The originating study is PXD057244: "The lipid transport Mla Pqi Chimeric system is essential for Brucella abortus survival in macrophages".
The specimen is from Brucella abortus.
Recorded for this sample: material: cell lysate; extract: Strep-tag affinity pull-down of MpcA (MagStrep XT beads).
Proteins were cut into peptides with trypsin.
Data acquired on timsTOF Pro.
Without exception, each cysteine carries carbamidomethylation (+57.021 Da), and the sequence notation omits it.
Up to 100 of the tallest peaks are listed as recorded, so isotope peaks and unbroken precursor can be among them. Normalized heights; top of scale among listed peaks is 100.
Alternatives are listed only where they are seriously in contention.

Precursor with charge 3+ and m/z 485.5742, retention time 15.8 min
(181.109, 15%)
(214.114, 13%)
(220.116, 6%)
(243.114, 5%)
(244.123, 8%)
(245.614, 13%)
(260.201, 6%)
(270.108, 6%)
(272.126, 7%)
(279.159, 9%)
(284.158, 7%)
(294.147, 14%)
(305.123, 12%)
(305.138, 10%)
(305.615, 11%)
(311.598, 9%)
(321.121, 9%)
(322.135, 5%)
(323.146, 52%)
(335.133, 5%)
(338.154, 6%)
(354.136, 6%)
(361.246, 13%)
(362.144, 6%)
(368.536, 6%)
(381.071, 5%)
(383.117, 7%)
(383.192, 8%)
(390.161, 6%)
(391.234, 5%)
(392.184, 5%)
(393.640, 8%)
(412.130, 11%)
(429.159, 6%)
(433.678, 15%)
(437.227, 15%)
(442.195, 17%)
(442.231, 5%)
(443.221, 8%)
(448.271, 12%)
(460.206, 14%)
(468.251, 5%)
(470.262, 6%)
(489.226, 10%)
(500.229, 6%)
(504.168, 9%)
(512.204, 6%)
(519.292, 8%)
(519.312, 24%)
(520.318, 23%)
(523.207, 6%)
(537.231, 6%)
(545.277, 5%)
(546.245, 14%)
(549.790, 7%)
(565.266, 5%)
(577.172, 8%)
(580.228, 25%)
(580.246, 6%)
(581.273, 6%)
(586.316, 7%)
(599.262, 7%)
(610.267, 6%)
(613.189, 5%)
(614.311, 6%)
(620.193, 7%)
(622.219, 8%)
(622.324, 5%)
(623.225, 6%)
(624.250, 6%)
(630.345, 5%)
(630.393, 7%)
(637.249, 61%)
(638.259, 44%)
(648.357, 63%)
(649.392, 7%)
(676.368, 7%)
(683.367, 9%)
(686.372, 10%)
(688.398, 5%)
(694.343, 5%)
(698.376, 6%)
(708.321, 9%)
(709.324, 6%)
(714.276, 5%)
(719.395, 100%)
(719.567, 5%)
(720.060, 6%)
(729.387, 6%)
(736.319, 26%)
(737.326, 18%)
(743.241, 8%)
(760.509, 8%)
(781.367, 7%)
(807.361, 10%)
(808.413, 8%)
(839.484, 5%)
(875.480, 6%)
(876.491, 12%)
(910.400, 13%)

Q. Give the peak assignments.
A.
m/z 181.109: a_2
m/z 260.201: y_2
m/z 272.126: AEA internal
m/z 305.138: b_3-H2O
m/z 323.146: b_3
m/z 361.246: y_3
m/z 448.271: y_4
m/z 519.312: y_5
m/z 580.228: b_5
m/z 630.345: y_6-H2O
m/z 637.249: b_6
m/z 648.357: y_6
m/z 708.321: a_7
m/z 709.324: a_7 M+1
m/z 719.395: y_7
m/z 736.319: b_7
m/z 737.326: b_7 M+1
m/z 807.361: b_8
m/z 875.480: y_9

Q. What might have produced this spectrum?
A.
1. HANPCGVAEASTIK | 0.99